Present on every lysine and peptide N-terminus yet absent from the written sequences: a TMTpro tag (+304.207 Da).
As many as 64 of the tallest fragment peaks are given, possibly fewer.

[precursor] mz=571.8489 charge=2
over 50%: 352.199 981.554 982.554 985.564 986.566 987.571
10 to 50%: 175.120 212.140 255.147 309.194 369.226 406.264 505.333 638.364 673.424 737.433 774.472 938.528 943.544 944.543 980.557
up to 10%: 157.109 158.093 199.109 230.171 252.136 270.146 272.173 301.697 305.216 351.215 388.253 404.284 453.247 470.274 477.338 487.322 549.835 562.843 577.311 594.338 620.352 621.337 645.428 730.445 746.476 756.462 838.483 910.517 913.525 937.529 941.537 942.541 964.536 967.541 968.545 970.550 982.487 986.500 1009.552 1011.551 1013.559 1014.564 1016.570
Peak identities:
ion	m/z
y1	175.12
y2	272.17
y3	369.23
y4	470.27
y6	638.36
y7	737.43
b1	406.26
b2	505.33
b4	673.42
b5	774.47
y1-H2O	157.11
y1-NH3	158.09
y2-NH3	255.15
y3-H2O	351.22
y3-NH3	352.20
y4-NH3	453.25
y6-H2O	620.35
y6-NH3	621.34
b2-H2O	487.32
b5-H2O	756.46
a2	477.34
a4	645.43
a5	746.48
prec-H2O 2+	562.84
int PAT-H2O	252.14
int PAT	270.15
cleaved tag	305.22
Peptide: TVPATPPR (secure)
Elemental formula: C45[13C]7H88N12[15N]2O14
Monoisotopic mass: 1141.6780 Da
Error: +4.6 ppm
Share of listed intensity explained: 38%
Bond coverage: 6 of 7
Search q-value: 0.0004
From protein: SH3-containing GRB2-like protein 3-interacting protein 1 (Sgip1, Q8VD37)
Measured neutral mass: 1141.683 Da

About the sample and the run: The sample comes from Mus musculus. Sample details: run type: fraction series; material: hippocampus; fraction: 34. Enzymatic digestion was performed using trypsin. The peptide ions were fragmented by HCD; the mass spectrometer was Orbitrap Exploris 480.